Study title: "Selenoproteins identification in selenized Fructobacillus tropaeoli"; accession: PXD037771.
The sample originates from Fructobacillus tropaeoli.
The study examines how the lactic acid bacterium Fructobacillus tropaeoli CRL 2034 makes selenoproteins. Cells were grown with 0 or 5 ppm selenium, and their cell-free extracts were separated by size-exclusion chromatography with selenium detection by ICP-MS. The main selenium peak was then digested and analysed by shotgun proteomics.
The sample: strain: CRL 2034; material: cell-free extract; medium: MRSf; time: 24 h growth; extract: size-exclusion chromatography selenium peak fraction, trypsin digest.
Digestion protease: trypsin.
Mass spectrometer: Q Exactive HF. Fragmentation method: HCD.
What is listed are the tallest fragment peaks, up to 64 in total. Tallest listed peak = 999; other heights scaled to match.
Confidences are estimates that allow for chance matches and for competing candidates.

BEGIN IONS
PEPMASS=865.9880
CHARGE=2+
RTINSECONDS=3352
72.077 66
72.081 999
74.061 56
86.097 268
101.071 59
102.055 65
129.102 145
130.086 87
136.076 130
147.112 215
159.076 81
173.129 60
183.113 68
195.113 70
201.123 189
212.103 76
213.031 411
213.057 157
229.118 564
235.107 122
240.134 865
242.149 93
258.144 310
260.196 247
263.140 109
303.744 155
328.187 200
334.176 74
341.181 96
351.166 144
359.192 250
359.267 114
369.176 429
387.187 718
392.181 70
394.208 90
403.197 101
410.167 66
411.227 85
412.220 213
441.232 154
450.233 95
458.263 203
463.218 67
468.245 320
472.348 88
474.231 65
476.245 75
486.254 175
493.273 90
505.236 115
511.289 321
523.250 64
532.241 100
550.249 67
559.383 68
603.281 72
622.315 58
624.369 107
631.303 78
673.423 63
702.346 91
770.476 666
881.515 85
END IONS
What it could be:
1) GTVEVYAIQPGGSLVLK (high)
Theoretical neutral mass: 1729.9614 Da
Error: +0.0 ppm
Backbone bonds with an ion: 11 of 16
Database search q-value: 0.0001
Observed mass: 1729.961 Da
Order not fixed by the main ion series: G1-T2, Y6-Q9
Marked peaks: 147.112 (y1); 260.196 (y2); 359.267 (y3); 472.348 (y4); 559.383 (y5); 673.423 (y7); 770.476 (y8); 159.076 (b2); 258.144 (b3); 387.187 (b4); 486.254 (b5); 129.102 (y1-H2O); 130.086 (y1-NH3); 881.515 (y9-NH3); 240.134 (b3-H2O); 369.176 (b4-H2O); 468.245 (b5-H2O); 631.303 (b6-H2O); 702.346 (b7-H2O); 359.192 (a4); 458.263 (a5); 173.129 (int TV-CO); 183.113 (int TV-H2O); 201.123 (int TV); 212.103 (int PGG); 229.118 (int VE); 235.107 (int YA); 242.149 (int IQ); 263.140 (int VY); 328.187 (int VEV); 334.176 (int VYA); 392.181 (int EVY); 412.220 (int PGGSL); 463.218 (int EVYA); 511.289 (int PGGSLV); 72.081 (V immonium); 74.061 (T immonium); 86.097 (L/I immonium); 101.071 (Q immonium); 102.055 (E immonium); 136.076 (Y immonium)